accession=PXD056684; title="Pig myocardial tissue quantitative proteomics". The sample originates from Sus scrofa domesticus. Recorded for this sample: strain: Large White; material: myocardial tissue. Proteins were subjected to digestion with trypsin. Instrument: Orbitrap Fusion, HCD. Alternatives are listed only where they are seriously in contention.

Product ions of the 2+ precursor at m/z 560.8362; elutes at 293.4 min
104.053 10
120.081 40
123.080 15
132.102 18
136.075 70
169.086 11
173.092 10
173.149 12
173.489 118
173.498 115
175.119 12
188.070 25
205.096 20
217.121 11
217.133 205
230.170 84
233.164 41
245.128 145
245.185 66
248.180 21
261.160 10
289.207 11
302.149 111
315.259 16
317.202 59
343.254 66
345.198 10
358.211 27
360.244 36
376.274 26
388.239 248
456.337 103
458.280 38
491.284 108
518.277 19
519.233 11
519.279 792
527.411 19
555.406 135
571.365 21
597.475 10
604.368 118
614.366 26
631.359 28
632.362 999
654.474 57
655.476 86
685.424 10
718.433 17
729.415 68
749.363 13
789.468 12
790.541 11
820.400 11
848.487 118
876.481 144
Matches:
- (tmt)-SAMIPFIL - confident
PTMs: a TMT 6/10/11-plex tag on the N-terminus
Formula: C51[13C]4H90N9[15N]O12S
Share of listed intensity explained: 72%
Cleavages seen: 7 of 7
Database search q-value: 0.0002
Observed mass: 1119.658 Da
Stretches of unproven order: none
Labelled peaks: 104.05 Imm-M | 120.08 Imm-F | 132.10 y1 | 217.13 int(PF-CO) | 230.17 intact tag | 233.16 int(FI-CO) | 245.13 int(PF) | 245.19 y2 | 261.16 int(FI) | 289.21 a1 | 317.20 b1 | 358.21 int(IPF) | 360.24 a2 | 388.24 b2 | 491.28 a3 | 519.28 b3 | 604.37 a4 | 632.36 b4 | 729.42 b5 | 848.49 a6 | 876.48 b6